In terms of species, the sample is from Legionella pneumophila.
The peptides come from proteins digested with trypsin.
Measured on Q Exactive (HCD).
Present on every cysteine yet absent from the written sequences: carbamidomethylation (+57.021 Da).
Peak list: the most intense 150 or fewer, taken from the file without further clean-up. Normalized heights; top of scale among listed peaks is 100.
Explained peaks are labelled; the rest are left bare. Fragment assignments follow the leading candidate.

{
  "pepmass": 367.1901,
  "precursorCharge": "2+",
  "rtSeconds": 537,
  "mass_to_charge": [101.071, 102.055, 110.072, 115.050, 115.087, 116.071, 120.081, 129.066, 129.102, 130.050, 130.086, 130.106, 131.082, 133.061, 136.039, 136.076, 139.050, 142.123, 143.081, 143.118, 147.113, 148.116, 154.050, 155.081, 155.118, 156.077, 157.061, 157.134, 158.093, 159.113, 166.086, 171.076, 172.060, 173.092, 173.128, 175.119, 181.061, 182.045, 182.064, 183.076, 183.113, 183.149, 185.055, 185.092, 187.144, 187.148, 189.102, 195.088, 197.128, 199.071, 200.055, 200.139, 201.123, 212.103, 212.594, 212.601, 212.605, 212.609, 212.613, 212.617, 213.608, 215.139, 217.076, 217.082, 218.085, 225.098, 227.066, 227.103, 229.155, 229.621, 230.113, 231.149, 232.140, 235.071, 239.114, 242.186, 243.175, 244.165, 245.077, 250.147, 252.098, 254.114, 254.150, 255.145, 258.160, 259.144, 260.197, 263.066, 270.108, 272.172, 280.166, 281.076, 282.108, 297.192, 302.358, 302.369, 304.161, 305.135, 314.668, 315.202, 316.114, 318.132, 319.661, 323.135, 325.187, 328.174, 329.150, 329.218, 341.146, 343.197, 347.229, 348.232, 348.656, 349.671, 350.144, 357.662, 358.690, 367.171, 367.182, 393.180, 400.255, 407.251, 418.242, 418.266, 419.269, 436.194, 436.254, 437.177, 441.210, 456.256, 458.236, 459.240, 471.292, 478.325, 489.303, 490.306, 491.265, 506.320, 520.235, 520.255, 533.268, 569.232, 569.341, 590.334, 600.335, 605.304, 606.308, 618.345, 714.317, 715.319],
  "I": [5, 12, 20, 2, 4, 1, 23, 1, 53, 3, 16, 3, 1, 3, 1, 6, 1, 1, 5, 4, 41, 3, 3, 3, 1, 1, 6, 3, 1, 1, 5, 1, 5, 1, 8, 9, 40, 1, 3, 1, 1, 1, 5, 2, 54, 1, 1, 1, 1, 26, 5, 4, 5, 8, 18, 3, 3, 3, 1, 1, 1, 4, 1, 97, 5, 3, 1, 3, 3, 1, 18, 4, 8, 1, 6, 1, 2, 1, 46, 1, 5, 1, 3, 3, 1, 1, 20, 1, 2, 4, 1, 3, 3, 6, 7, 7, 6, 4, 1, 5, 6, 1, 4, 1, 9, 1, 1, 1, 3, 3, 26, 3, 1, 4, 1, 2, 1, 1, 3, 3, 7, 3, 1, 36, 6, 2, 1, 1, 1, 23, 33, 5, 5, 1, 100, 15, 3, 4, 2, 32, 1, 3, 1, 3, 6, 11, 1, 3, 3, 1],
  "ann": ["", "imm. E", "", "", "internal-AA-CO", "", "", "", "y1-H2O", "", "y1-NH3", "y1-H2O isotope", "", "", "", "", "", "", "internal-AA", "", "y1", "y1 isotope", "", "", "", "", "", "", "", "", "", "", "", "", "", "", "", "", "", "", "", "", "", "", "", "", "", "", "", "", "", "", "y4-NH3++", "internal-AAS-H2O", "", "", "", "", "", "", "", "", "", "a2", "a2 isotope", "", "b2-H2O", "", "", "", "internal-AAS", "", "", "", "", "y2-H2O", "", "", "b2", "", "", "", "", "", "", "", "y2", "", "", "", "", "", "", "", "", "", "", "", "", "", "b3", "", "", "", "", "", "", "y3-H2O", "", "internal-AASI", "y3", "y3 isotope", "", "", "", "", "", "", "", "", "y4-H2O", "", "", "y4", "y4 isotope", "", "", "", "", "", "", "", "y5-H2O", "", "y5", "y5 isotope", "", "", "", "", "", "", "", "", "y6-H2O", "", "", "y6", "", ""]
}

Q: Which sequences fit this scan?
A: DEAASIK
P(correct): 0.99
Close rivals: none